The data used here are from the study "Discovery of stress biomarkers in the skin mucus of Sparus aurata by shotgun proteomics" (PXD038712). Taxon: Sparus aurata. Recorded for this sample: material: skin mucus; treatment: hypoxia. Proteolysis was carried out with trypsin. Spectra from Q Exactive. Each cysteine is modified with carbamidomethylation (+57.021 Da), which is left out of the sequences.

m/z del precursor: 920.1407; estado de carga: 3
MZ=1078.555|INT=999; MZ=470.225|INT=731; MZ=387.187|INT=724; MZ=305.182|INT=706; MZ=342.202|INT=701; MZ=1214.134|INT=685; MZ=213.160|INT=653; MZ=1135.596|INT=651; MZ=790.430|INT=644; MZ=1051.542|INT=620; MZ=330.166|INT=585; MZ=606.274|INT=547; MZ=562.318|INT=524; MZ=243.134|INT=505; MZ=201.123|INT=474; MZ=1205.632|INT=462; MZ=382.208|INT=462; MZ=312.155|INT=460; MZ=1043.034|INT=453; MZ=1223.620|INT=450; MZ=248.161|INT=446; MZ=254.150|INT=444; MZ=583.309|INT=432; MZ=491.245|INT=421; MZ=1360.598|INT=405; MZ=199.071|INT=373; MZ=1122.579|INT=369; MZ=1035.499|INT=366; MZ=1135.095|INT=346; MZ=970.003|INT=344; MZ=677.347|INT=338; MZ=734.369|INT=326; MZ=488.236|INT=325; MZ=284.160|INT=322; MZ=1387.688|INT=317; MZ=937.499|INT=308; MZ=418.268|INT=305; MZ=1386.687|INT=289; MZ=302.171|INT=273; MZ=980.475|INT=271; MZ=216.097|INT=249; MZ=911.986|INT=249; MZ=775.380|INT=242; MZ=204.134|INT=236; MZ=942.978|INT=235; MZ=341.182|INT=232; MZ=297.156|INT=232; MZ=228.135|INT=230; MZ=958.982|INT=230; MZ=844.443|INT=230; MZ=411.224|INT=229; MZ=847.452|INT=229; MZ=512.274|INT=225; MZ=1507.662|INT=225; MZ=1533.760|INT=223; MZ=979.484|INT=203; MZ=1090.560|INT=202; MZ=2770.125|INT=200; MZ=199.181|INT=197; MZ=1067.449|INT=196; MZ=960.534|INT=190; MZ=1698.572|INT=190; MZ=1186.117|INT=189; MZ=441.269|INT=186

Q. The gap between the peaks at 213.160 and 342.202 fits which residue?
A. The peaks are 129.042 apart, matching glutamate (E) with residue mass 129.043.

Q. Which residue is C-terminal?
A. Lysine [K].

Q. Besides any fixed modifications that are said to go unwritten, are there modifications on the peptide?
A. The answer is no.

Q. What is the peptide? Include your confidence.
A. VLEVSTSQPGVQFYTANFLDGSITGK
Confidence in the match: highly likely, 90%

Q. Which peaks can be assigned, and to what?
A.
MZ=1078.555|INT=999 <?>; MZ=470.225|INT=731 <?>; MZ=387.187|INT=724 <?>; MZ=305.182|INT=706 <y3>; MZ=342.202|INT=701 <b3>; MZ=1214.134|INT=685 <?>; MZ=213.160|INT=653 <b2>; MZ=1135.596|INT=651 <?>; MZ=790.430|INT=644 <y8>; MZ=1051.542|INT=620 <y10>; MZ=330.166|INT=585 <?>; MZ=606.274|INT=547 <?>; MZ=562.318|INT=524 <y6>; MZ=243.134|INT=505 <?>; MZ=201.123|INT=474 <y4-NH3++>; MZ=1205.632|INT=462 <?>; MZ=382.208|INT=462 <int. QPGV>; MZ=312.155|INT=460 <?>; MZ=1043.034|INT=453 <?>; MZ=1223.620|INT=450 <y12>; MZ=248.161|INT=446 <?>; MZ=254.150|INT=444 <int. PGV>; MZ=583.309|INT=432 <?>; MZ=491.245|INT=421 <?>; MZ=1360.598|INT=405 <?>; MZ=199.071|INT=373 <?>; MZ=1122.579|INT=369 <y11>; MZ=1035.499|INT=366 <?>; MZ=1135.095|INT=346 <?>; MZ=970.003|INT=344 <?>; MZ=677.347|INT=338 <y7>; MZ=734.369|INT=326 <?>; MZ=488.236|INT=325 <?>; MZ=284.160|INT=322 <int. SIT-H2O>; MZ=1387.688|INT=317 <y13 isotope>; MZ=937.499|INT=308 <y9>; MZ=418.268|INT=305 <y4>; MZ=1386.687|INT=289 <y13>; MZ=302.171|INT=273 <int. SIT>; MZ=980.475|INT=271 <?>; MZ=216.097|INT=249 <?>; MZ=911.986|INT=249 <?>; MZ=775.380|INT=242 <?>; MZ=204.134|INT=236 <y2>; MZ=942.978|INT=235 <?>; MZ=341.182|INT=232 <?>; MZ=297.156|INT=232 <?>; MZ=228.135|INT=230 <?>; MZ=958.982|INT=230 <?>; MZ=844.443|INT=230 <b8>; MZ=411.224|INT=229 <?>; MZ=847.452|INT=229 <?>; MZ=512.274|INT=225 <?>; MZ=1507.662|INT=225 <?>; MZ=1533.760|INT=223 <y14>; MZ=979.484|INT=203 <?>; MZ=1090.560|INT=202 <?>; MZ=2770.125|INT=200 <?>; MZ=199.181|INT=197 <?>; MZ=1067.449|INT=196 <?>; MZ=960.534|INT=190 <?>; MZ=1698.572|INT=190 <?>; MZ=1186.117|INT=189 <?>; MZ=441.269|INT=186 <b4>